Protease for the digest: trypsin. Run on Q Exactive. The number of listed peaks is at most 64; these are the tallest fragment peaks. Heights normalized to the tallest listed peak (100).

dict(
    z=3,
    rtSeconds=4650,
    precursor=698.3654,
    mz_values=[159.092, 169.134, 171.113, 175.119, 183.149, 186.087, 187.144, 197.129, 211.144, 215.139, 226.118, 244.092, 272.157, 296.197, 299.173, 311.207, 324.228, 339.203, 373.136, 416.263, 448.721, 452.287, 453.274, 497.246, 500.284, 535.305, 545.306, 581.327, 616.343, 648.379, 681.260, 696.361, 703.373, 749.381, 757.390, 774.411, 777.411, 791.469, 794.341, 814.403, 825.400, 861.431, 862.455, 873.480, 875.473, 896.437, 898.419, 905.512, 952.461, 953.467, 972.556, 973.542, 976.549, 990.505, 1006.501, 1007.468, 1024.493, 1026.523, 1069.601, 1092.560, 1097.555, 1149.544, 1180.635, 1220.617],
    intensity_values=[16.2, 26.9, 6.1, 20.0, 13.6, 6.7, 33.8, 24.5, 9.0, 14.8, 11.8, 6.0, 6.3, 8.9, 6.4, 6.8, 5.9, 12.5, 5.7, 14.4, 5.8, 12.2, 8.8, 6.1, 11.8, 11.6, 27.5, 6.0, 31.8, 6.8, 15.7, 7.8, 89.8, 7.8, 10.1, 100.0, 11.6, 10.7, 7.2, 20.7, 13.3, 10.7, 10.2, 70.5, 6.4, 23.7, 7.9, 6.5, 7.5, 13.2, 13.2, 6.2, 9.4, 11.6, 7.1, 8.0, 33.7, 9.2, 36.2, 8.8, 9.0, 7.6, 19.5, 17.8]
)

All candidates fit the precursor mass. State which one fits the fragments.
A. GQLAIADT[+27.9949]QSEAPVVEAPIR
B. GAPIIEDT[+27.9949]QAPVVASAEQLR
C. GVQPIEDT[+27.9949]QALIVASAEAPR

Which one? B, GAPIIEDT[+27.9949]QAPVVASAEQLR. The counts of b and y ions that match are 4 for A, 19 for B and 1 for C.

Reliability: fairly high
Peak labels: 169.134 -> internal PV-CO | 171.113 -> internal VA | 175.119 -> y1 | 183.149 -> internal PI-CO | 197.129 -> internal PV | 211.144 -> internal PI | 226.118 -> b3 | 296.197 -> internal PVV | 311.207 -> a4 | 324.228 -> internal PII | 339.203 -> b4 | 373.136 -> internal DT[+27.9949]Q | 416.263 -> y3 | 452.287 -> b5 | 453.274 -> internal PIIE | 535.305 -> y10 2+ | 545.306 -> y4 | 581.327 -> b6 | 616.343 -> y5 | 696.361 -> b7 | 703.373 -> y6 | 757.390 -> y7-NH3 | 774.411 -> y7 | 825.400 -> b8 | 873.480 -> y8 | 953.467 -> b9 | 972.556 -> y9 | 1007.468 -> b10-NH3 | 1024.493 -> b10 | 1069.601 -> y10 | 1220.617 -> b12